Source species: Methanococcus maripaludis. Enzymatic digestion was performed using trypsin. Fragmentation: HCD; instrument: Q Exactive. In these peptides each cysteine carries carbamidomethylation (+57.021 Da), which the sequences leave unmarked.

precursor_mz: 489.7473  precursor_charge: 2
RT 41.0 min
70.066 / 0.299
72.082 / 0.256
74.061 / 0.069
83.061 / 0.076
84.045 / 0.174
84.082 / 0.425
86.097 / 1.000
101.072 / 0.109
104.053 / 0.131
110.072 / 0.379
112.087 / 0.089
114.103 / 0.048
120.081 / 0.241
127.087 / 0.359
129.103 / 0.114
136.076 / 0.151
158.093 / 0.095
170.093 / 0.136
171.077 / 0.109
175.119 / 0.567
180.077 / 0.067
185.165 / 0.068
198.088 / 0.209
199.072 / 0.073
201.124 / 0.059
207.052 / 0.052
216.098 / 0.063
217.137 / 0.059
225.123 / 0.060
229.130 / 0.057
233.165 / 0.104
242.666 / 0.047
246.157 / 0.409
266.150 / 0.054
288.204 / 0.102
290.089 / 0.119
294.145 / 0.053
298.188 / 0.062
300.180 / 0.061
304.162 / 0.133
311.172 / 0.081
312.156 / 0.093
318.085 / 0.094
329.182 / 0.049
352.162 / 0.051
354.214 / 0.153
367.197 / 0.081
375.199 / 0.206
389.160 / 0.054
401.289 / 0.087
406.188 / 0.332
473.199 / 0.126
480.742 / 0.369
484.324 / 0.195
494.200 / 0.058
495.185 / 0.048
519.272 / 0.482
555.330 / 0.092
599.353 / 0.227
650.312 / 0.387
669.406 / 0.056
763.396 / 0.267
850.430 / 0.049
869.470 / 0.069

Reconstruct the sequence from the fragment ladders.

The precursor appears at m/z 489.7473 with charge 2+; its neutral mass is 977.480 Da.

y series, reading in from the C-terminus, initial value water plus a proton (19.018):
y1 175.119: +156.101 = R
y2 246.157: +71.038 = A
y3 406.188: +160.031 = C(+57.02)
y4 519.272: +113.084 = L/I
y5 650.312: +131.040 = M
y6 763.396: +113.084 = L/I
y7 850.430: +87.034 = S
Going from the last y ion to the whole peptide (MH+): 128.06 = Q

b fragments, read from the N-terminus, starting with one proton (1.007):
b2 216.098: +215.091 = perhaps N + T, or Q + S (order unknown)
b3 329.182: +113.084 = L/I

QSLMICAR, calculated mass 977.479 Da, is the peptide that was matched. The ladders do not distinguish L from I.

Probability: 99%
Marked peaks:
84.05 Imm-Q-NH3
86.10 Imm-L/I
101.07 a(1)
104.05 Imm-M
112.09 Imm-R-NH3
158.09 y(1)-NH3
175.12 y(1)
198.09 b(2)-H2O
199.07 b(2)-NH3
201.12 internal SL
216.10 b(2)
229.13 y(2)-NH3
246.16 y(2)
311.17 b(3)-H2O
312.16 b(3)-NH3
329.18 b(3)
389.16 y(3)-NH3
406.19 y(3)
480.74 precursor-H2O++
519.27 y(4)
650.31 y(5)
763.40 y(6)
850.43 y(7)